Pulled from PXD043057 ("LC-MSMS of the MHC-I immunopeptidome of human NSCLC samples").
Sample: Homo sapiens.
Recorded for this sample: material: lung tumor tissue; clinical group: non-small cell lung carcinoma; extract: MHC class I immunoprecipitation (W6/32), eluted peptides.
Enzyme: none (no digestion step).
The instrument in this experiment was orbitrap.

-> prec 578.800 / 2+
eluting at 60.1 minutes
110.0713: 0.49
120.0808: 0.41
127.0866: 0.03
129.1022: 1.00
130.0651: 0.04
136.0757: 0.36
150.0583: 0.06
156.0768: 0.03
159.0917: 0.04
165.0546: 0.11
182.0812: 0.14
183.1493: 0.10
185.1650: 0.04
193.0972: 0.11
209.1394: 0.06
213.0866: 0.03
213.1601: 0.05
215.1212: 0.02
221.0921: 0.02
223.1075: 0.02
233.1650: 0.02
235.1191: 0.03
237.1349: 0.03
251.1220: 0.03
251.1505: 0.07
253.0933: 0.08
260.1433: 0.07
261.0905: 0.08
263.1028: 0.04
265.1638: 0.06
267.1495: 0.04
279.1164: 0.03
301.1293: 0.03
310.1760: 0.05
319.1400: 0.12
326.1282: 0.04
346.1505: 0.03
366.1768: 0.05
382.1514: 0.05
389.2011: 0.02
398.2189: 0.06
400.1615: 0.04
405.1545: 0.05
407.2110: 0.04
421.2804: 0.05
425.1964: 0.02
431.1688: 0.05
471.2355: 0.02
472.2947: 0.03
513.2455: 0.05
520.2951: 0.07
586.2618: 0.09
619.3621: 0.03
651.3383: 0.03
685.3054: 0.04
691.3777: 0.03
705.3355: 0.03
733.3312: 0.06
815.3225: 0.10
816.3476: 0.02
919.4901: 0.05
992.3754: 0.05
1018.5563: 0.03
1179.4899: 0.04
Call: KVLMKFMEM (prob. 90%)
Molecular formula: C52H89N11O12S3
Monoisotopic mass: 1155.5854 Da
Explained intensity: 13%
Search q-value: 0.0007
Organism: Homo sapiens
Neutral mass: 1155.585 Da
Order not fixed by the main ion series: K1-L3, K5-E8
Marked peaks:
| m/z | ion |
|---|---|
| 120.0808 | imm. F |
| 150.0583 | y1 |
| 261.0905 | y2-H2O |
| 400.1615 | y6-NH3++ |
| 472.2947 | b4 |
| 685.3054 | y5 |
| 816.3476 | y6 |